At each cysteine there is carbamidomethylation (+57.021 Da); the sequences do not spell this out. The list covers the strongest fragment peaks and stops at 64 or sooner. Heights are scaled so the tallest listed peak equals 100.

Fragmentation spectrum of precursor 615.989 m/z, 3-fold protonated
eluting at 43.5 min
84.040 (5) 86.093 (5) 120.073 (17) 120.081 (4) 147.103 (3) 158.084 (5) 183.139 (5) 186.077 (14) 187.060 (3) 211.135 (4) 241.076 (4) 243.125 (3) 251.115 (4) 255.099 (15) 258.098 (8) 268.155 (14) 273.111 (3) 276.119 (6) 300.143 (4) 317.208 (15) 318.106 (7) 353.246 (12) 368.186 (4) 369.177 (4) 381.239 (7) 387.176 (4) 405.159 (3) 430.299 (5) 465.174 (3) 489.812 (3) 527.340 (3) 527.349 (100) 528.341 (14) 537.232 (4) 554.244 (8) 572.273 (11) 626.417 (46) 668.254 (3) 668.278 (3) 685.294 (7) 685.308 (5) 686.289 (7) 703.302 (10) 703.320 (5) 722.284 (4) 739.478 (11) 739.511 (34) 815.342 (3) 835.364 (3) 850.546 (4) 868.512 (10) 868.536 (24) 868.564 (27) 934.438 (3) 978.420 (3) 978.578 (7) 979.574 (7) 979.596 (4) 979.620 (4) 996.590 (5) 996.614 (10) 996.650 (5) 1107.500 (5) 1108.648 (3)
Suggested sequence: NASIGEMFQELVPIGIK 99%
Molecular formula: C83H136N20O25S
Bond coverage: 8 of 16
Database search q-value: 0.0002
Species: Helicobacter pylori
Neutral mass: 1844.945 Da
Stretches of unproven order: N1-E6, I14-K17
Explained peaks:
- 430.299: y4
- 527.349: y5
- 626.417: y6
- 739.511: y7
- 868.564: y8
- 996.614: y9
- 572.273: b6
- 703.302: b7
- 978.420: b9
- 1107.500: b10
- 850.546: y8-H2O
- 979.574: y9-NH3
- 489.812: y9-H2O 2+
- 368.186: b4-H2O
- 369.177: b4-NH3
- 685.294: b7-H2O
- 686.289: b7-NH3
- 120.081: immonium F

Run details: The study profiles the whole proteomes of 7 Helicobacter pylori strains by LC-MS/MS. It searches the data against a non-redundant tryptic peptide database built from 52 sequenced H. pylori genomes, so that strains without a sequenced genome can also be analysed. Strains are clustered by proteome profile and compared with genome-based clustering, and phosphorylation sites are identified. The sample: organism: Helicobacter pylori. Digestion of the proteins employed trypsin.